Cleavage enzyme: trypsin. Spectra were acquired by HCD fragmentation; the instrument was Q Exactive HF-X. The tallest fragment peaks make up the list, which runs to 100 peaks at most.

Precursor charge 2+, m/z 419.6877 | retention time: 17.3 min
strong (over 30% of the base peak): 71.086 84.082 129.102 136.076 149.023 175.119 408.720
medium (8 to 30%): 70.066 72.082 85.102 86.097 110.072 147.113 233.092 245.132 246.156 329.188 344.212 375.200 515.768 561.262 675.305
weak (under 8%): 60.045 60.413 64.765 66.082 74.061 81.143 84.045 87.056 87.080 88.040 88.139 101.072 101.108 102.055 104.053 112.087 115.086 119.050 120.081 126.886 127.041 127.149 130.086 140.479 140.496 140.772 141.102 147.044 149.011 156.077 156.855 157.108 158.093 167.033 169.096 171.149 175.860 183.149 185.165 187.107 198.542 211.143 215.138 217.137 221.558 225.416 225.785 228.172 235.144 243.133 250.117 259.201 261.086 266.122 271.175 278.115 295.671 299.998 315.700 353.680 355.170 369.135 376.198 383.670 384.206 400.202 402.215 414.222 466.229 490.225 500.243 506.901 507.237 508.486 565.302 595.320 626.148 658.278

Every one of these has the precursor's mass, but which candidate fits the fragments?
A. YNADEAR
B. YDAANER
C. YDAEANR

A, sequence YNADEAR.

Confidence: near certain
Peak assignments: 175.119 (y1), 246.156 (y2), 375.200 (y3), 490.225 (y4), 561.262 (y5), 675.305 (y6), 278.115 (b2), 157.108 (y1-H2O), 158.093 (y1-NH3), 658.278 (y6-NH3), 261.086 (b2-NH3), 250.117 (a2), 84.045 (Imm-E-H2O), 87.056 (Imm-N), 88.040 (Imm-D), 102.055 (Imm-E), 112.087 (Imm-R-NH3), 136.076 (Imm-Y)